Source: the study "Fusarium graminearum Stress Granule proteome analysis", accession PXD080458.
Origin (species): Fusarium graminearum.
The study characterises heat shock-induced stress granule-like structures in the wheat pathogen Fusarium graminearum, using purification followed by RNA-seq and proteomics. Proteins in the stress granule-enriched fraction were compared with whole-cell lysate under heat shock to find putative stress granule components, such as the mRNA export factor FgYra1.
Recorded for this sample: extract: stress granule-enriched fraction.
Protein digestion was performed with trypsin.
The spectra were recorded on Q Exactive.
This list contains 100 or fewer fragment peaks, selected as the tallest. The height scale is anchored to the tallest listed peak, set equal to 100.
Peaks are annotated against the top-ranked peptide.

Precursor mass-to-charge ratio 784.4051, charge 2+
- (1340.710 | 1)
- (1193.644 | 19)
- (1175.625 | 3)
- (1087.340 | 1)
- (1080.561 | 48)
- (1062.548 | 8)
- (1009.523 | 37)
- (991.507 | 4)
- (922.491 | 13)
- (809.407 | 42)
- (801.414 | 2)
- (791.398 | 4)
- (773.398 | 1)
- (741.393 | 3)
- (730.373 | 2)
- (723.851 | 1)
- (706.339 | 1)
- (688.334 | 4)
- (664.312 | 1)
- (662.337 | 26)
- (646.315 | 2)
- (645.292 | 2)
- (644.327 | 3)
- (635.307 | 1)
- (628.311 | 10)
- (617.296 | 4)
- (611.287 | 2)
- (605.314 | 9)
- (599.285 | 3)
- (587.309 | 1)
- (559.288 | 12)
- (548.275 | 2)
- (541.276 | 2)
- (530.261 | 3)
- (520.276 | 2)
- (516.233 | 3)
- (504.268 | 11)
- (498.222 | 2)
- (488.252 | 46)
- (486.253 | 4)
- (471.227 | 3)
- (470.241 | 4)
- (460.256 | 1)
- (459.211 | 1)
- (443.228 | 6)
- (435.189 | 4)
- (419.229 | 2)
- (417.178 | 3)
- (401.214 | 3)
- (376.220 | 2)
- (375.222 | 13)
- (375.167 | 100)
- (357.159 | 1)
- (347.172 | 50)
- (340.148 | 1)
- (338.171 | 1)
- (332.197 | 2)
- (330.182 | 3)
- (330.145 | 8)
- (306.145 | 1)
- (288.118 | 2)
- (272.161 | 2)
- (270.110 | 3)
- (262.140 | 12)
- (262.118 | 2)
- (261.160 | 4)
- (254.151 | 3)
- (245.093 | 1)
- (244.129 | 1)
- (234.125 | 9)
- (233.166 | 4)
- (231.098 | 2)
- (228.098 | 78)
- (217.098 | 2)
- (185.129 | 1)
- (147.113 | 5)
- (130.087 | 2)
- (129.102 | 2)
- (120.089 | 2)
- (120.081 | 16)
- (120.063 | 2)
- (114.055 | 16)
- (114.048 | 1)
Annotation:
mz,ion
147.113,y1 +K
262.140,y2 +D
375.222,y3 +L
504.268,y4 +E
605.314,y5 +T
662.337,y6 +G
809.407,y7 +F
922.491,y8 +I
1009.523,y9 +S
1080.561,y10 +A
1193.644,y11 +L
1340.710,y12 +F
114.055,b1 +[Acetyl]-A
228.098,b2 +N
375.167,b3 +F
488.252,b4 +L
559.288,b5 +A
646.315,b6 +S
129.102,y1-H2O
130.087,y1-NH3
244.129,y2-H2O
486.253,y4-H2O
587.309,y5-H2O
644.327,y6-H2O
791.398,y7-H2O
991.507,y9-H2O
1062.548,y10-H2O
1175.625,y11-H2O
357.159,b3-H2O
470.241,b4-H2O
471.227,b4-NH3
541.276,b5-H2O
628.311,b6-H2O
741.393,b7-H2O
347.172,a3
460.256,a4
185.129,LA internal
231.098,TE internal
233.166,FL-CO internal
234.125,NF-CO internal
254.151,LAS-H2O internal
261.160,FL internal
262.118,NF internal
270.110,GTE-H2O internal
272.161,LAS internal
288.118,GTE internal
306.145,FGT internal
332.197,FLA internal
419.229,FLAS internal
435.189,FGTE internal
459.211,TELD internal
120.081,imm. F
Peptide matches:
#1 [Acetyl]-ANFLASIFGTELDK: 99%
Mods: acetylation on the N-terminus; Theoretical neutral mass: 1566.7930 Da; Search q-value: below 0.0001; Protein match: Uncharacterized protein (FUG_LOCUS477315, A0A2H3FI17); Position in protein: 2-15; Species: Gibberella zeae